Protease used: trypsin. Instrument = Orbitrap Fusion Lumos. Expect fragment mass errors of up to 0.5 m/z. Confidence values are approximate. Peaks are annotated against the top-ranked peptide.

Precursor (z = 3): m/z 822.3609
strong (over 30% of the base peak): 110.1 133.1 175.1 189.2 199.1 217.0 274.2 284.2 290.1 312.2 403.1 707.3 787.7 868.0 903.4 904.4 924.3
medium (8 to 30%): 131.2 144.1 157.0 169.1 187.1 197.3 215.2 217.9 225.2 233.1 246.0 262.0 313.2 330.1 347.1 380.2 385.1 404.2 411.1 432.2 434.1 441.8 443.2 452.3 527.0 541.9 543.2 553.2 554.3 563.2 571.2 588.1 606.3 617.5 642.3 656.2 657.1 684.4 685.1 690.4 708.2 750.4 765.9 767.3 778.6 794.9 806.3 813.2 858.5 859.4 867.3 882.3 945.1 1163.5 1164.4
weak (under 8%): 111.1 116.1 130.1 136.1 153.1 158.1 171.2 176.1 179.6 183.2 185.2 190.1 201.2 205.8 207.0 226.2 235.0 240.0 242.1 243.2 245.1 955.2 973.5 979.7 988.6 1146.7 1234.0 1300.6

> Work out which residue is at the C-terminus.
Arginine (R)

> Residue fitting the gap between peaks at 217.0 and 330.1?
The gap comes to 113.1. The residue that fits is leucine or isoleucine (L/I), residue mass 113.1.

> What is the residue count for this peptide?
Peptide length = 20 residues.

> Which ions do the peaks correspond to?
110.1 is immonium H | 136.1 is immonium Y | 157.0 is y1-H2O | 175.1 is y1 | 189.2 is a2 | 199.1 is b2-H2O | 217.0 is b2 | 312.2 is b3-H2O | 330.1 is b3 | 443.2 is y3 | 452.3 is y7²⁺ | 606.3 is y4 | 707.3 is y5 | 708.2 is y5+i | 787.7 is y13²⁺ | 806.3 is y6 | 858.5 is y14-H2O²⁺ | 867.3 is y14²⁺ | 903.4 is y7 | 904.4 is y7+i | 924.3 is y15²⁺ | 988.6 is y16²⁺ | 1163.5 is y9 | 1164.4 is y9+i | 1300.6 is y10

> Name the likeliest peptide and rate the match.
DTIC[Carbamidomethyl]ELC[Carbamidomethyl]GESHPYPVTYHMR
How sure: 0.99
Lower-ranked matches: none close

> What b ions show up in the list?
b2 and b3.

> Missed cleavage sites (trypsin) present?
No.

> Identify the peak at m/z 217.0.
At m/z 217.0 the ion is b2, which denotes the first 2 residues (DT), charge 1+.